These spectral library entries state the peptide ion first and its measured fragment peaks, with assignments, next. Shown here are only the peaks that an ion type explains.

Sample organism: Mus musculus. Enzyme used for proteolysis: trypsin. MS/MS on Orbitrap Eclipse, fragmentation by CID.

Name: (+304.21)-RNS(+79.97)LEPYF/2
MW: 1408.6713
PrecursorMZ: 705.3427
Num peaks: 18
233.128 96 int(PY-CO)
261.123 112 int(PY)
329.149 134 y2
379.235 140 b4-H3PO4^2
426.201 476 y3
443.756 431 b5-H3PO4^2
492.282 58 b6-H3PO4^2
492.745 641 b5^2
541.270 44 b6^2
555.244 66 y4
573.814 244 b7-H3PO4^2
622.802 397 b7^2
644.379 110 b3-H3PO4
696.336 227 precursor-H2O^2
696.827 87 precursor-NH3^2
757.462 258 b4-H3PO4
886.505 288 b5-H3PO4
984.481 999 b5
Posterior probability: 0.99